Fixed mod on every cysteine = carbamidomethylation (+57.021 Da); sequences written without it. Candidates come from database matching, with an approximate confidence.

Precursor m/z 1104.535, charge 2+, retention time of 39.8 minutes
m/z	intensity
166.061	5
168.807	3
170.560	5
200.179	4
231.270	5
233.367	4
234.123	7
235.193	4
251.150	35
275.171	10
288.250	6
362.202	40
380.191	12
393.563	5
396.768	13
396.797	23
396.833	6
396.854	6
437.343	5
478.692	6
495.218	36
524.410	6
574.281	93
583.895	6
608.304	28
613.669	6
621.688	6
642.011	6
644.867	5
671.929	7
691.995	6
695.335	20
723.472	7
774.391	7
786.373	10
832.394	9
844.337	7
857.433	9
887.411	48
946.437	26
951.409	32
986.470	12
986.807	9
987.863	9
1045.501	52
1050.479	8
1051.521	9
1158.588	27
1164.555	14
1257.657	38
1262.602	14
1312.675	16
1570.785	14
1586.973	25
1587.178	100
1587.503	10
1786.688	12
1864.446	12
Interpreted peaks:
- 251.150: b2
- 275.171: y3
- 362.202: y4
- 380.191: b3
- 495.218: b4
- 574.281: y6
- 608.304: b5
- 695.335: b6
- 832.394: b7
- 857.433: y16²⁺
- 887.411: y9-CH4SO
- 946.437: b8
- 951.409: y9
- 1045.501: b9
- 1050.479: y10
- 1158.588: b10
- 1257.657: b11
- 1312.675: y13-CH4SO
- 1570.785: b14-CH4SO
Candidate: LHEDLSHNVLVTM(ox)EPDSGAK (very strong)
Mods: oxidation on M13 | Intensity explained: 58% | Neutral mass: 2207.055 Da

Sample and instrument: The sample analysed here came from Schistosoma mansoni. Recorded for this sample: material: esophageal fragment of adult worm; time: adult, 45 days after mouse infection. Digestion: trypsin. Recorded on Q Exactive HF.